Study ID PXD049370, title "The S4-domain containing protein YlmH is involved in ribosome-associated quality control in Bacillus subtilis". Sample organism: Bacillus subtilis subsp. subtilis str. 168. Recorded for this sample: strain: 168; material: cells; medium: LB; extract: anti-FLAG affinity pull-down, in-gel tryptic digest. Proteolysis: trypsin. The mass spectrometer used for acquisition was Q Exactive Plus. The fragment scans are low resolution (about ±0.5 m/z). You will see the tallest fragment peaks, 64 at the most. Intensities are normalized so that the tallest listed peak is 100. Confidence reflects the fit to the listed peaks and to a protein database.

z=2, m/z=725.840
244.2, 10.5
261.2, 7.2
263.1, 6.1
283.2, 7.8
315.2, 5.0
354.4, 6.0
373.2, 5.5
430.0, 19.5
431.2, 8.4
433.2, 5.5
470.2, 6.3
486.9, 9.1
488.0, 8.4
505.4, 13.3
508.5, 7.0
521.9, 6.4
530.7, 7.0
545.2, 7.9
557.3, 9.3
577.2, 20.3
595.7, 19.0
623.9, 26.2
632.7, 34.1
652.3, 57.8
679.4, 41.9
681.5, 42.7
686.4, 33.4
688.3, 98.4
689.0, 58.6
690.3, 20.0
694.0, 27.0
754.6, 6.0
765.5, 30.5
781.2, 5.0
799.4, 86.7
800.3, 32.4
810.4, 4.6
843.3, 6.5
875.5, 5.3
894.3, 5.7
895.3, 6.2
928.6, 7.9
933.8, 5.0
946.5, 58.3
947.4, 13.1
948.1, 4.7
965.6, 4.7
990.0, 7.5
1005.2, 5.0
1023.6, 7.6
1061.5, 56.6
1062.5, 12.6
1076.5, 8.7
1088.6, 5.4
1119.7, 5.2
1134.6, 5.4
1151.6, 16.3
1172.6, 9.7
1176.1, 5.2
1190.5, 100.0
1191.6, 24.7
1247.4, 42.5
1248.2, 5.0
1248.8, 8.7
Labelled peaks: 261.2 -> y3; 652.3 -> y6; 765.5 -> y7; 894.3 -> y8; 1151.6 -> y10; 557.3 -> b5; 686.4 -> b6; 799.4 -> b7; 946.5 -> b8; 1061.5 -> b9; 1190.5 -> b10; 595.7 -> b10++; 1247.4 -> b11; 688.3 -> b12++; 373.2 -> y4-NH3; 928.6 -> b8-H2O; 1172.6 -> b10-H2O; 800.3 -> b7 13C; 947.4 -> b8 13C; 1062.5 -> b9 13C; 1191.6 -> b10 13C
Interpretation: LSVKEEIM(+15.99)DEGQG (secure)
Monoisotopic mass: 1449.6657 Da
Explained intensity: 58%
Bond coverage: 9 of 12
Protein: Extracellular matrix regulatory protein A (remA, Q7WY72)
Position in protein: 77-89
Organism: Bacillus subtilis
Order not shown by the fragments: L1-V3, K4-E5